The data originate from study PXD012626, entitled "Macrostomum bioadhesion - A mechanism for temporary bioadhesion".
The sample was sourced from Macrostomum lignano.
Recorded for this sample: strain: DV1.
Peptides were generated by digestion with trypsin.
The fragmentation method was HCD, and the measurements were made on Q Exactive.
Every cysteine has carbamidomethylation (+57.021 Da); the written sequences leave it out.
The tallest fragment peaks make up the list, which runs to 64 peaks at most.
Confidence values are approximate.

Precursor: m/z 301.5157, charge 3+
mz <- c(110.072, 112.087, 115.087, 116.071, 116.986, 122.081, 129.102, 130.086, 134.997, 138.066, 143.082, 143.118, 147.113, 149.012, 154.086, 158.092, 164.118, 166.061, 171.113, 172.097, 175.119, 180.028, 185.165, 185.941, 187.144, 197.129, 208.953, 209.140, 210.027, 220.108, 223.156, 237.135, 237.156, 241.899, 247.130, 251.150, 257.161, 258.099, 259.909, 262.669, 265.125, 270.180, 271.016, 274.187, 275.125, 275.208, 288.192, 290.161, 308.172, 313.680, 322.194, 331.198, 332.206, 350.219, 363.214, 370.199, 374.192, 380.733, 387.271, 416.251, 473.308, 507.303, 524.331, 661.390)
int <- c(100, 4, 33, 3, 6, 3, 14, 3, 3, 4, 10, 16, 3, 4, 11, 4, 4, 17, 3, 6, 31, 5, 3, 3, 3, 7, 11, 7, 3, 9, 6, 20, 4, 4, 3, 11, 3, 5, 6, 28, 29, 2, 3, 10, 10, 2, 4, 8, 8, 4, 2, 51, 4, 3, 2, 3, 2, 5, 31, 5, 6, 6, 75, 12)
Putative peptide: AAVHHLVR
Estimated confidence: 99%
Chemical formula: C40H67N15O9; Share of listed intensity explained: 70%; Cleavages seen: 7 of 7; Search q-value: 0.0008
Peak identities: 110.072: immonium H | 112.087: immonium R-NH3 | 115.087: a(2) | 143.082: b(2) | 143.118: int(AV-CO) | 158.092: y(1)-NH3 | 171.113: int(AV) | 175.119: y(1) | 209.140: int(VH-CO) | 223.156: int(HL-CO) | 237.135: int(VH) | 247.130: int(HH-CO) | 251.150: int(HL) | 257.161: y(2)-NH3 | 262.669: y(4)++ | 274.187: y(2) | 275.125: int(HH) | 308.172: int(AVH) | 331.198: y(5)++ | 350.219: int(HLV) | 374.192: int(VHH) | 380.733: y(6)++ | 387.271: y(3) | 416.251: y(7)++ | 507.303: y(4)-NH3 | 524.331: y(4) | 661.390: y(5)